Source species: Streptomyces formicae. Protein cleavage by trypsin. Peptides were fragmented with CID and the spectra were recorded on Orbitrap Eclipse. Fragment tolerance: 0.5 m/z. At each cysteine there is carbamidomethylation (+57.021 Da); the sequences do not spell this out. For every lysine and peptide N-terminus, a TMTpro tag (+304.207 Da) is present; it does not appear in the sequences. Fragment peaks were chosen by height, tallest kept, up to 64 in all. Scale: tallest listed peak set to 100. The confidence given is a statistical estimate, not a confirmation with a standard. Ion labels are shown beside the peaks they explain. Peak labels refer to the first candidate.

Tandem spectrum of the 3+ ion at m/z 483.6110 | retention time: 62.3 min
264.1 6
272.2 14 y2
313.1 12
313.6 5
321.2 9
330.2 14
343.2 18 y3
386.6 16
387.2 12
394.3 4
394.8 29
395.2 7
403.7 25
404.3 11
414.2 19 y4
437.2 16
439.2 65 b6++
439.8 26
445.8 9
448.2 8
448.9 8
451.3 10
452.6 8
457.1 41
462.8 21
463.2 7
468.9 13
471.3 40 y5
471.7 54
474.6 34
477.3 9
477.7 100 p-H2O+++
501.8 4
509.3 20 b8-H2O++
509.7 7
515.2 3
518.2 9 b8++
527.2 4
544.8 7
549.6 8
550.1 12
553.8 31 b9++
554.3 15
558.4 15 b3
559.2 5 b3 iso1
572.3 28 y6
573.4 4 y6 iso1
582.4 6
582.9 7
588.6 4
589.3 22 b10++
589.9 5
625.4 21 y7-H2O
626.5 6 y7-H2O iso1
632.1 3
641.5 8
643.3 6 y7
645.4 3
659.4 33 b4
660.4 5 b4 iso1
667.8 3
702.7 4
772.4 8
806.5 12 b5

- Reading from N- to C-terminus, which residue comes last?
  Arginine, written R.

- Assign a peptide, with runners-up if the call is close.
  #1 GPVTFATGAAPR: secure, 99%